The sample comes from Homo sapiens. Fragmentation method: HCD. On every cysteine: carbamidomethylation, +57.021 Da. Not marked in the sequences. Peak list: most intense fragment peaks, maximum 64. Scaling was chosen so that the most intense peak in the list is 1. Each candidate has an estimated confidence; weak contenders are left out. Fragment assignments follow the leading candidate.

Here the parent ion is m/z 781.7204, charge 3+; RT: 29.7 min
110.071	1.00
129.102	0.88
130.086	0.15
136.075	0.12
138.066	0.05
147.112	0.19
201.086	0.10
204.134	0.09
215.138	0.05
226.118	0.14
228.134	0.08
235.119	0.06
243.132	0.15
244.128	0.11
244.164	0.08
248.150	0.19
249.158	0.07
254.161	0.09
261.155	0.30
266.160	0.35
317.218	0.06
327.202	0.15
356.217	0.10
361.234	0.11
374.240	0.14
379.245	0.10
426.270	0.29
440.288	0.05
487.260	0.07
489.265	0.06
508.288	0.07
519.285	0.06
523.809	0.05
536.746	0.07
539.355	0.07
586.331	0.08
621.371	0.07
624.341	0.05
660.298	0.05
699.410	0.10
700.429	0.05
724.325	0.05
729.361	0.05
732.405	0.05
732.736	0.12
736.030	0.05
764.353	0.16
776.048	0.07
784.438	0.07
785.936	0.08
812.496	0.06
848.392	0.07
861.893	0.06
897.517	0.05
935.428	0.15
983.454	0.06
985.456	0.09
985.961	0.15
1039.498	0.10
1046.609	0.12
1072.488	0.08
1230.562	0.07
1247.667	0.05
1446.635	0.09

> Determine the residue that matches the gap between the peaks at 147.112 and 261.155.
Observed 114.043, residue mass 114.043, matched to asparagine (N).

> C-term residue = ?
The residue is lysine (K).

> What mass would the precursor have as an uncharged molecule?
Evaluating 3 × (m/z − 1.00728) gives 2342.139 Da.

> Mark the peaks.
- 147.112: y1
- 261.155: y2
- 374.240: y3
- 489.265: y4
- 848.392: y7
- 935.428: y8
- 1072.488: y9
- 536.746: y9 2+
- 1230.562: y11
- 1446.635: y13
- 861.893: y15 2+
- 1039.498: y18 2+
- 736.030: y19 3+
- 266.160: b2
- 379.245: b3
- 508.288: b4
- 621.371: b5
- 784.438: b6
- 897.517: b7
- 985.456: b17 2+
- 129.102: y1-H2O
- 130.086: y1-NH3
- 244.128: y2-NH3
- 248.150: b2-H2O
- 361.234: b3-H2O
- 776.048: precursor-NH3 3+
- 215.138: int(LE-CO)
- 228.134: int(IN)
- 243.132: int(LE)
- 356.217: int(LEI)
- 110.071: imm H
- 136.075: imm Y
- 985.961: b17 2+ M+1

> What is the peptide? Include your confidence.
HKLEIYISEGTHSTEEDINK - high, 99%